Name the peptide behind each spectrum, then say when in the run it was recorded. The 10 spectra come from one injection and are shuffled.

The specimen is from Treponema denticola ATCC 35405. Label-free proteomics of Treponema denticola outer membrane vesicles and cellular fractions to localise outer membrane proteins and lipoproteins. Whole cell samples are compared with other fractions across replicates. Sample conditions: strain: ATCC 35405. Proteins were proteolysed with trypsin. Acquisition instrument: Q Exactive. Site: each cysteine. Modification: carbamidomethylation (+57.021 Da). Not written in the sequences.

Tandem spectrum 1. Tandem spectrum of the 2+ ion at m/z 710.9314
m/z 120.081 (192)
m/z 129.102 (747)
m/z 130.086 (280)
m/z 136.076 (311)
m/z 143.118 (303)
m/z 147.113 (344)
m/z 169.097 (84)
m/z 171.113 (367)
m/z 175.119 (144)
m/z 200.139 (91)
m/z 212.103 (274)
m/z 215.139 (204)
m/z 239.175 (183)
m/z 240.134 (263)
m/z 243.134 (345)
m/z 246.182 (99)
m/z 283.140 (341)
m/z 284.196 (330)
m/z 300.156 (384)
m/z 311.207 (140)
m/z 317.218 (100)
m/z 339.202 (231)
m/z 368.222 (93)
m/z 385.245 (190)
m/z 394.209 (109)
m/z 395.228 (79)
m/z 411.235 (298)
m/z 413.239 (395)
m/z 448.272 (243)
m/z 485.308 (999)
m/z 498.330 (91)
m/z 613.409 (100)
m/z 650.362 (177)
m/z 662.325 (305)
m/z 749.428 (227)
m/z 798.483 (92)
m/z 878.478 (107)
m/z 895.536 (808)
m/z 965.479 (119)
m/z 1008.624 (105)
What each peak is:
mz,ion
147.113,y1+ +K
246.182,y2+ +V
317.218,y3+ +A
485.308,y5+ +PA
613.409,y6+ +K
798.483,y8+ +NA
895.536,y9+ +P
448.272,y9++
1008.624,y10+ +L
171.113,b2+ +LG
284.196,b3+ +I
413.239,b4+ +E
129.102,y1-H2O+
130.086,y1-NH3+
395.228,b4-H2O+
143.118,a2+
385.245,a4+
169.097,internal PA
200.139,internal AK
212.103,internal PN
215.139,internal IE-CO
240.134,internal PAA
243.134,internal IE
283.140,internal PNA
300.156,internal GIE
339.202,internal PAAV
411.235,internal PNAK
ID: LGIELPNAKPAAVK
How sure: 0.99
Recorded at 55.3 min

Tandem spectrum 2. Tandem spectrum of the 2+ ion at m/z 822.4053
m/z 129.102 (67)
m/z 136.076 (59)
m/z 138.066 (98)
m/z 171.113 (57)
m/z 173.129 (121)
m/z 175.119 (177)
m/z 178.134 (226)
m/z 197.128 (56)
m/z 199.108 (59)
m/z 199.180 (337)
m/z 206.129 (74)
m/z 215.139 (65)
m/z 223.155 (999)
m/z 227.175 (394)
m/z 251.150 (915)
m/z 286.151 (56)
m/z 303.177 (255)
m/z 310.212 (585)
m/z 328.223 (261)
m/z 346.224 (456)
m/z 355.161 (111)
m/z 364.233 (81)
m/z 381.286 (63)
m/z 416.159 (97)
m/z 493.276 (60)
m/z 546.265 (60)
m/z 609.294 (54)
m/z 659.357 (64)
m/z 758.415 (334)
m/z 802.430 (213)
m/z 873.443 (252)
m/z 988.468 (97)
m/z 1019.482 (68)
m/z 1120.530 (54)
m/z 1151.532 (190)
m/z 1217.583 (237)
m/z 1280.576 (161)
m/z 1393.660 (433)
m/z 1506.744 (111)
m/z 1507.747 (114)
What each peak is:
mz,ion
175.119,y1+ +R
303.177,y2+ +Q
546.265,y4+ +NE
758.415,y6+ +VL
873.443,y7+ +D
988.468,y8+ +D
1151.532,y9+ +Y
1280.576,y10+ +E
1393.660,y11+ +L
1506.744,y12+ +L
251.150,b2+ +HL
364.233,b3+ +L
493.276,b4+ +E
286.151,y2-NH3+
346.224,b3-H2O+
223.155,a2+
136.076,imm. Y
1507.747,y12+ 13C
ID: HLLEYDDVLNEQR
How sure: 0.99
Apparently also in the isolation window: LLTVPTGCPEQTLSK, 2+, precursor 822.44. Ions: b2+ 227.175, b3+ 328.223, y7+ 802.430, y9+ 1019.482, y10+ 1120.530, y11+ 1217.583
Recorded at 60.0 min

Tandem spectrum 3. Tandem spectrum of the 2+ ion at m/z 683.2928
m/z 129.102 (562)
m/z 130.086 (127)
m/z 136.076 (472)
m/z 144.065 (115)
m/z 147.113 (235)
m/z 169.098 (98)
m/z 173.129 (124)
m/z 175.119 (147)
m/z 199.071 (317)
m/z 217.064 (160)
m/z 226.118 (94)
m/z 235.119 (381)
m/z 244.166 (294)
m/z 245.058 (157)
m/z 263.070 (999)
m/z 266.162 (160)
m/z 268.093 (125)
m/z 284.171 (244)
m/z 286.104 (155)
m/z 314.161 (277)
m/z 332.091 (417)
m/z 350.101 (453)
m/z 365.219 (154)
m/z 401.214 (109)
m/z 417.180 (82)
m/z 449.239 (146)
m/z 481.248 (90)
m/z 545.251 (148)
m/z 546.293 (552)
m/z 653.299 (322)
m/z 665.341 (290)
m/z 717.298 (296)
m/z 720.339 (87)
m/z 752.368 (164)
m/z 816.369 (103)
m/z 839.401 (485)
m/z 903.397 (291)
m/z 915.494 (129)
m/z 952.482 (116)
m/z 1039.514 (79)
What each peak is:
mz,ion
147.113,y1+ +K
284.171,y2+ +H
545.251,y4+ +NM(ox)
717.298,y6+ +GD
816.369,y7+ +V
903.397,y8+ +S
263.070,b2+ +M(ox)D
350.101,b3+ +S
129.102,y1-H2O+
130.086,y1-NH3+
266.162,y2-H2O+
481.248,y4-CH4SO+
653.299,y6-CH4SO+
752.368,y7-CH4SO+
839.401,y8-CH4SO+
952.482,y9-CH4SO+
1039.514,y10-CH4SO+
199.071,b2-CH4SO+
245.058,b2-H2O+
286.104,b3-CH4SO+
332.091,b3-H2O+
ID: M(ox)DSISVGDNM(ox)HK
How sure: 0.99
Recorded at 28.9 min

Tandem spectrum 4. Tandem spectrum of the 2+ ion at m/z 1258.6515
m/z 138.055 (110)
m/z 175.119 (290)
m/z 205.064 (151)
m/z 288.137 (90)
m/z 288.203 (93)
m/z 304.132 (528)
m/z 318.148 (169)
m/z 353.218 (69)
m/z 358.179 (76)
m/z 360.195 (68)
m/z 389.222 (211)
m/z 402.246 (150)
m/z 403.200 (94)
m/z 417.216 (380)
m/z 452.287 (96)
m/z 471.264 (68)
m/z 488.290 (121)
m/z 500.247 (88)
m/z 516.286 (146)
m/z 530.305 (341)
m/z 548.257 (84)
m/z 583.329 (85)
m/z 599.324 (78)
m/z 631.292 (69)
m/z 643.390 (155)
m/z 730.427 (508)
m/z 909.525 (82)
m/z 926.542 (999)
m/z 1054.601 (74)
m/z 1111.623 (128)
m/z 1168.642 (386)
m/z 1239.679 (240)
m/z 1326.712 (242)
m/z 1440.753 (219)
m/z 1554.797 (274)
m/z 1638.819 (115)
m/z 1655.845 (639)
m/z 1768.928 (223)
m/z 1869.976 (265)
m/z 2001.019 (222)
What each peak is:
mz,ion
175.119,y1+ +R
288.203,y2+ +I
402.246,y3+ +N
530.305,y4+ +Q
643.390,y5+ +I
730.427,y6+ +S
926.542,y8+ +PV
1054.601,y9+ +Q
1111.623,y10+ +G
1168.642,y11+ +G
1239.679,y12+ +A
1326.712,y13+ +S
1440.753,y14+ +N
1554.797,y15+ +N
1655.845,y16+ +T
1768.928,y17+ +I
1869.976,y18+ +T
2001.019,y19+ +M
304.132,b3+ +VGM(ox)
417.216,b4+ +I
516.286,b5+ +V
1638.819,y16-NH3+
353.218,b4-CH4SO+
452.287,b5-CH4SO+
583.329,b6-CH4SO+
389.222,a4+
488.290,a5+
205.064,internal GM(ox)
318.148,internal GM(ox)I
360.195,internal M(ox)IV
ID: VGM(ox)IVMTITNNSAGGQPVSIQNIR
How sure: 0.99
Recorded at 74.8 min

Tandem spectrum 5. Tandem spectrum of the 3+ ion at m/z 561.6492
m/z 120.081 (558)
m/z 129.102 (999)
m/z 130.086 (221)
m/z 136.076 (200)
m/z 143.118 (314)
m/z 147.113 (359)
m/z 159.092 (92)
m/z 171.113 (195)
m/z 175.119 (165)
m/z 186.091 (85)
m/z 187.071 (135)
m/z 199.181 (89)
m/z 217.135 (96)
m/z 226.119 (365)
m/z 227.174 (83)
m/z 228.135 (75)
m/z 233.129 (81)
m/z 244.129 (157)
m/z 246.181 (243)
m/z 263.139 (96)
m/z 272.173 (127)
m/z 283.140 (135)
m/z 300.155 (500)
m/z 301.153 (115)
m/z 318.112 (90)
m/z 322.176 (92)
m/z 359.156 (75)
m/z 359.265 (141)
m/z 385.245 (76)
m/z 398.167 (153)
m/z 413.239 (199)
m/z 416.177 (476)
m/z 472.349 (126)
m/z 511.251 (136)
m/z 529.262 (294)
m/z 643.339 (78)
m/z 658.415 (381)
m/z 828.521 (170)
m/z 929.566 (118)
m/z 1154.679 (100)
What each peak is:
mz,ion
147.113,y1+ +K
246.181,y2+ +V
359.265,y3+ +L
472.349,y4+ +L
658.415,y6+ +GE
828.521,y8+ +GI
929.566,y9+ +T
1154.679,y11+ +PQ
171.113,b2+ +IG
529.262,b5+ +DKD
129.102,y1-H2O+
130.086,y1-NH3+
511.251,b5-H2O+
143.118,a2+
228.135,internal GIG
300.155,internal IGE
301.153,internal GDK
359.156,internal DKD
413.239,internal IGEL
416.177,internal GDKD
ID: IGDKDPQTGIGELLVK
How sure: 0.99
Recorded at 62.7 min

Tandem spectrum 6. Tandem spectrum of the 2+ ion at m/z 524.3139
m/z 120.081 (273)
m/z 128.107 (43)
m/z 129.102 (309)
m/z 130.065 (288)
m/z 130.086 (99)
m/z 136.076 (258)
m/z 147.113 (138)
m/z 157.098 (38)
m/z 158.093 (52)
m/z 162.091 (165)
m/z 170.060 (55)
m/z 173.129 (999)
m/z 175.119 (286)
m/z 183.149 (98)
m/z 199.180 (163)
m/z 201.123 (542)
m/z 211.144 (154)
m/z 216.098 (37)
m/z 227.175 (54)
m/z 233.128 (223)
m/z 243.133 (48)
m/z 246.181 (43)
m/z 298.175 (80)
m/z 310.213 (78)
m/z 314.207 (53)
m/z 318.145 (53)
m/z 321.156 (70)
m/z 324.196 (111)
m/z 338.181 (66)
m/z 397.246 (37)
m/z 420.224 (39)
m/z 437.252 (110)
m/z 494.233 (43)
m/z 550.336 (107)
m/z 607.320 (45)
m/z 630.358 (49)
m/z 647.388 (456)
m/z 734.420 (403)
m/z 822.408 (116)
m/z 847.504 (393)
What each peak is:
mz,ion
175.119,y1+ +R
338.181,y2+ +Y
437.252,y3+ +V
550.336,y4+ +L
647.388,y5+ +P
324.196,y5++
734.420,y6+ +S
847.504,y7+ +L
201.123,b2+ +SL
314.207,b3+ +L
158.093,y1-NH3+
321.156,y2-NH3+
420.224,y3-NH3+
630.358,y5-NH3+
173.129,a2+
183.149,internal PL-CO
199.180,internal LL-CO
211.144,internal PL
227.175,internal LL
298.175,internal LSP
310.213,internal PLV
397.246,internal SPLV
136.076,imm. Y
ID: SLLSPLVYR
How sure: 0.99
Recorded at 70.7 min

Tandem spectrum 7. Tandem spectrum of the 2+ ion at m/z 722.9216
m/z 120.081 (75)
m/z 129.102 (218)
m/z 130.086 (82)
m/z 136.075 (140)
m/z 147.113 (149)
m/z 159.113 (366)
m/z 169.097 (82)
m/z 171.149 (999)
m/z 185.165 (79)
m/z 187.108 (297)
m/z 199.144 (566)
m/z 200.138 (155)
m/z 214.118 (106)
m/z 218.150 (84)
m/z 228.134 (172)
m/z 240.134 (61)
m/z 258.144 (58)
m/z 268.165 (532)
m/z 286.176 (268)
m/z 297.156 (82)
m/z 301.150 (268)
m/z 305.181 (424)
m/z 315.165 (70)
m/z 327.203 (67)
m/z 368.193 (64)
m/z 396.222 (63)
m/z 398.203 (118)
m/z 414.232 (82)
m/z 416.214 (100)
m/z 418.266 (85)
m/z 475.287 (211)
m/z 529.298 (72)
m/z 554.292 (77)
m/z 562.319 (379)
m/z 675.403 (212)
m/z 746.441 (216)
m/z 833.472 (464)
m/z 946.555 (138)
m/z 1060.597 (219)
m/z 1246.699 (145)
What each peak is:
mz,ion
147.113,y1+ +K
218.150,y2+ +A
305.181,y3+ +S
418.266,y4+ +I
475.287,y5+ +G
562.319,y6+ +S
675.403,y7+ +L
746.441,y8+ +A
833.472,y9+ +S
946.555,y10+ +L
1060.597,y11+ +N
1246.699,y13+ +SV
199.144,b2+ +VV
286.176,b3+ +S
129.102,y1-H2O+
130.086,y1-NH3+
200.138,y2-H2O+
268.165,b3-H2O+
171.149,a2+
159.113,internal VS-CO
169.097,internal VS-H2O
187.108,internal VS
214.118,internal VN
228.134,internal NL
240.134,internal LSG-H2O
258.144,internal LSG
297.156,internal NLS-H2O
301.150,internal SVN
315.165,internal NLS
327.203,internal VNL
414.232,internal SVNL
ID: VVSVNLSALSGISAK
How sure: 0.99
Recorded at 74.8 min

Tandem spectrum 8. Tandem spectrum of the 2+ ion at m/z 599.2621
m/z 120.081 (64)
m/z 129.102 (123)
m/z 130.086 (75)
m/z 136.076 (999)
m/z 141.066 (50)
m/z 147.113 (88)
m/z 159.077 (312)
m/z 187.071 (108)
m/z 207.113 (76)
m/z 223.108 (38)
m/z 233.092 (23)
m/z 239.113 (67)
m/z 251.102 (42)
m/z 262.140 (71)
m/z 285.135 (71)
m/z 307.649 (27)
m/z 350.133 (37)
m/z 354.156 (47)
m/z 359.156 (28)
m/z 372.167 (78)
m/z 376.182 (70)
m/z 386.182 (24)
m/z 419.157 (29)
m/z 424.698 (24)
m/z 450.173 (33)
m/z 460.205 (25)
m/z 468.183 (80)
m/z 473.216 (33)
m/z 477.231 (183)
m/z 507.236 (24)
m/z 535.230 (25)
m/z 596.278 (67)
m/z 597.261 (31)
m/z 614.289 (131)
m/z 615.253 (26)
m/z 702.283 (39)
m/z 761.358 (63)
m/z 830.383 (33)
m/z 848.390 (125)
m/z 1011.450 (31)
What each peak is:
mz,ion
147.113,y1+ +K
262.140,y2+ +D
376.182,y3+ +N
477.231,y4+ +T
614.289,y5+ +H
307.649,y5++
761.358,y6+ +F
848.390,y7+ +S
424.698,y7++
1011.450,y8+ +Y
187.071,b2+ +DA
350.133,b3+ +Y
129.102,y1-H2O+
130.086,y1-NH3+
359.156,y3-NH3+
460.205,y4-NH3+
596.278,y5-H2O+
597.261,y5-NH3+
830.383,y7-H2O+
419.157,b4-H2O+
159.077,a2+
223.108,internal YS-CO
233.092,internal YS-H2O
239.113,internal HT
251.102,internal YS
285.135,internal FH
354.156,internal SFH-H2O
372.167,internal SFH
386.182,internal FHT
468.183,internal HTND
473.216,internal SFHT
535.230,internal YSFH
120.081,imm. F
136.076,imm. Y
ID: DAYSFHTNDK
How sure: 0.99
Recorded at 28.7 min

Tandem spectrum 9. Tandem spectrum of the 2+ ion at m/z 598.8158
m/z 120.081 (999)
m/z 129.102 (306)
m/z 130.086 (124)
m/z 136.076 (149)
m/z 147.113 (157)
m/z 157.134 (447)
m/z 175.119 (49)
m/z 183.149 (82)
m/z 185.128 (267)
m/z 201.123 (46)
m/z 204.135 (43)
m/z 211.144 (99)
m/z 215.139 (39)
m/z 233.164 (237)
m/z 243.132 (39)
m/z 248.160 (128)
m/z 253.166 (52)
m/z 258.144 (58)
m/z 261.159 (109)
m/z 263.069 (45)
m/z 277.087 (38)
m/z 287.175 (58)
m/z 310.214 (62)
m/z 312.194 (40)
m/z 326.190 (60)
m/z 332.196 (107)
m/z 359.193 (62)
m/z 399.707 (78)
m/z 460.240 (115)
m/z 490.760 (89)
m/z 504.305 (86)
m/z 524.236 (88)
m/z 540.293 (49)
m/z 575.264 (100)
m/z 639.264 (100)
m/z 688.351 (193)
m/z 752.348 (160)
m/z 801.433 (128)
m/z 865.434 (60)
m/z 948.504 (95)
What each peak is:
mz,ion
147.113,y1+ +K
248.160,y2+ +T
524.236,y4+ +M(ox)E
639.264,y5+ +D
752.348,y6+ +L
865.434,y7+ +L
185.128,b2+ +AL
332.196,b3+ +F
129.102,y1-H2O+
130.086,y1-NH3+
359.193,y3-H2O+
460.240,y4-CH4SO+
575.264,y5-CH4SO+
688.351,y6-CH4SO+
801.433,y7-CH4SO+
948.504,y8-CH4SO+
157.134,a2+
233.164,internal LF-CO
261.159,internal LF
263.069,internal DM(ox)
277.087,internal M(ox)E
120.081,imm. F
ID: ALFLLDM(ox)ETK
How sure: 0.99
Recorded at 70.8 min

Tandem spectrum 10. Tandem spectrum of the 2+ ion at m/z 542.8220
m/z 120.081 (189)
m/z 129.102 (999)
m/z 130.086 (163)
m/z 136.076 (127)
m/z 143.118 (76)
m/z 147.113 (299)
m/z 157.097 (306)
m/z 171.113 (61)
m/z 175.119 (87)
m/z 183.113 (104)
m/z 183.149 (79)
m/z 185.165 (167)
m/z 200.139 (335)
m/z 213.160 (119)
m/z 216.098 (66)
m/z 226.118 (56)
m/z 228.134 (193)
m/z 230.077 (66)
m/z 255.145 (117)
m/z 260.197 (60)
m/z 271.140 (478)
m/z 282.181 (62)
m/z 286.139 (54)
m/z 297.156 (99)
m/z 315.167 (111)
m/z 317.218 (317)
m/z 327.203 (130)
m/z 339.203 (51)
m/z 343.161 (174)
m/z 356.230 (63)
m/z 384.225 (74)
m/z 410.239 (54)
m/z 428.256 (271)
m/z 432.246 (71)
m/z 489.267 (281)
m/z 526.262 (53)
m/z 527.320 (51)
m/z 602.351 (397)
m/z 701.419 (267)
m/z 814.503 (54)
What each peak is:
mz,ion
147.113,y1+ +K
260.197,y2+ +I
317.218,y3+ +G
432.246,y4+ +D
489.267,y5+ +G
602.351,y6+ +L
701.419,y7+ +V
814.503,y8+ +L
157.097,b2+ +GV
271.140,b3+ +N
384.225,b4+ +L
130.086,y1-NH3+
129.102,a2+
356.230,a4+
143.118,internal LG-CO
171.113,internal LG
185.165,internal LV-CO
200.139,internal NL-CO
213.160,internal LV
228.134,internal NL
230.077,internal GDG
286.139,internal LGD
327.203,internal VNL
343.161,internal LGDG
ID: GVNLVLGDGIK
How sure: 0.99
Recorded at 63.0 min